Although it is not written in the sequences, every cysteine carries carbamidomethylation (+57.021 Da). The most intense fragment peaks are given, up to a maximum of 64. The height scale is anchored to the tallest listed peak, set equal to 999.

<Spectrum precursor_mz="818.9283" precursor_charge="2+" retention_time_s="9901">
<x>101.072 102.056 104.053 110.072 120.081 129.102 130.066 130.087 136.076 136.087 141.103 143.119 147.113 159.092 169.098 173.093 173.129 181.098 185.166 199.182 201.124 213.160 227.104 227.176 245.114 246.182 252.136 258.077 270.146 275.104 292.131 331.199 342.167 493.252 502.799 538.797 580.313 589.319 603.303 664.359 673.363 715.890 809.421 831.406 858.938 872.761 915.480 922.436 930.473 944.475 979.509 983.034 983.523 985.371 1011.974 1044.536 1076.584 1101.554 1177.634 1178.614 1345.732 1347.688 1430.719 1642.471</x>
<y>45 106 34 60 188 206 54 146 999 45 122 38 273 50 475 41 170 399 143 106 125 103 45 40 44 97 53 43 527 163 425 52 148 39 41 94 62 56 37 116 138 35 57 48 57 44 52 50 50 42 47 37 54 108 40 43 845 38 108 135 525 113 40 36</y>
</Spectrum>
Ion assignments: Y immonium (136.076); y10 (1076.584); internal PAT (270.146); y13 (1345.732); internal PA (169.098); b2 (292.131); y1 (147.113); y1-H2O (129.102); F immonium (120.081); b2-NH3 (275.104); y1-NH3 (130.087); y13++ (673.363); internal PA-CO (141.103); y13-H2O++ (664.359); y11 (1177.634); E immonium (102.056); y2 (246.182); y10++ (538.797); y11-H2O++ (580.313); y7 (809.421); y11++ (589.319); internal PAT-H2O (252.136); Q immonium (101.072); internal AT (173.093); internal PGLGMF (603.303); M immonium (104.053)
ID: YQPATPGLGMFVEVK
Confidence in the match: very high
Could also be: -
Formula: C76H117N17O21S
Monoisotopic mass: 1635.8331 Da
Matched intensity: 68%
Backbone bonds with an ion: 6 of 14
Protein: Transmembrane emp24 domain-containing protein 9 (TMED9, Q9BVK6)
Organism: Homo sapiens

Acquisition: Source organism: Homo sapiens. Conditions of this sample: method: Q Exactive, LC-MS/MS. Tandem mass spectra were obtained by HCD.